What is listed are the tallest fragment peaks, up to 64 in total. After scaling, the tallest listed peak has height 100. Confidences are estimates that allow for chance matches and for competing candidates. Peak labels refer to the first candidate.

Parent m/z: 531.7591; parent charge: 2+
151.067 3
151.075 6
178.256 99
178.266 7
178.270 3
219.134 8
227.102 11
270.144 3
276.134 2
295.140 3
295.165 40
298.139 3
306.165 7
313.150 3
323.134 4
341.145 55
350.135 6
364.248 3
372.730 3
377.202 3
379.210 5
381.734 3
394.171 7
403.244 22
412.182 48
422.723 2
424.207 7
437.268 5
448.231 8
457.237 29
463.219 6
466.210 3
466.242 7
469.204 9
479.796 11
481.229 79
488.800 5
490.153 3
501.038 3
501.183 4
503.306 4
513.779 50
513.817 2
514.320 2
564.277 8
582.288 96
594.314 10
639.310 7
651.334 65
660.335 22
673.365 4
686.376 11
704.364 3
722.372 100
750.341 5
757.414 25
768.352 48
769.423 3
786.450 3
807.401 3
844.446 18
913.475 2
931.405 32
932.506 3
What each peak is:
internal PE 227.102
y2+ 295.165
internal PEA 298.139
a4+ 313.150
b4-H2O+ 323.134
b4+ 341.145
internal GEY 350.135
b5-H2O+ 394.171
b5+ 412.182
y3+ 424.207
y4-H2O+ 463.219
b6+ 469.204
y4+ 481.229
b7-H2O+ 564.277
b7+ 582.288
y5+ 594.314
b8+ 639.310
y6+ 651.334
y7-H2O+ 704.364
y7+ 722.372
b9-H2O+ 750.341
b9+ 768.352
Peptide: GGPEAGLGEYL [0.99]
Elemental formula: C47H71N11O17
Monoisotopic mass: 1061.5029 Da
Mass error: +0.7 ppm
Bonds covered: 6 of 10
Protein: Ferritin light chain (FTL, P02792)
Protein positions: 156-166
Protein's organism: Homo sapiens
Neutral mass: 1061.504 Da
Probably co-isolated: RVFPWASSL, 2+, precursor 531.79. Ions: y2+ 219.134, y3+ 306.165, y4+ 377.202, b3+ 403.244, y6+ 660.335, b5+ 686.376, b6+ 757.414, y7+ 807.401, b7+ 844.446

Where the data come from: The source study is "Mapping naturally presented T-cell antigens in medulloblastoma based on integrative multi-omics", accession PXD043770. The sample under study is from Homo sapiens. Sample details: material: brain tumor tissue; clinical group: medulloblastoma; extract: HLA class I immunoprecipitation (W6/32). Keep in mind that nobody digested this sample with a protease before measuring it. Measured on Orbitrap Fusion Lumos (CID).